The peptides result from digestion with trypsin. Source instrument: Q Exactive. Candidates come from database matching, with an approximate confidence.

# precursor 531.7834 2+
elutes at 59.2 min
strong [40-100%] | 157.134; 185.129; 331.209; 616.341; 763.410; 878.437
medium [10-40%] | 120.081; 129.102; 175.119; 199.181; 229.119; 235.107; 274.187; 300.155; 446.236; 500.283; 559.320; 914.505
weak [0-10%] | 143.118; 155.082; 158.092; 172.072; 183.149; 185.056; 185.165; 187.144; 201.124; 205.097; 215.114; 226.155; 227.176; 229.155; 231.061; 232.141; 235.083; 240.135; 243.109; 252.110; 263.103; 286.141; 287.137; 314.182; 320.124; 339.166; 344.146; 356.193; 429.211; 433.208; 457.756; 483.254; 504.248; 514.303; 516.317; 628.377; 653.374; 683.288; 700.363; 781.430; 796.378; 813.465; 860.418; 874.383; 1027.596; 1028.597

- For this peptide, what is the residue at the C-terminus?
  R, arginine.

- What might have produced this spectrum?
    ALDFGLDVGR (99%)

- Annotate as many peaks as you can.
  120.081 immonium F, 157.134 a2, 158.092 y1-NH3, 175.119 y1, 185.129 b2, 201.124 int. LD-CO, 205.097 int. FG, 215.114 y2-NH3, 229.119 int. LD, 232.141 y2, 235.107 int. DF-CO, 263.103 int. DF, 286.141 int. GLD, 300.155 b3, 314.182 y3-NH3, 320.124 int. DFG, 331.209 y3, 429.211 b4-H2O, 433.208 int. LDFG, 446.236 y4, 504.248 b5, 559.320 y5, 616.341 y6, 763.410 y7, 878.437 y8

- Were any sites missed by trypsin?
  None.

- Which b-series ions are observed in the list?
  b2, b3 and b5.

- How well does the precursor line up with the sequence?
  m/z (calc) = 531.7826; error = +1.6 ppm.

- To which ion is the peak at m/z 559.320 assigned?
  The signal at m/z 559.320 corresponds to y5, namely the last 5 residues (LDVGR), charge 1+.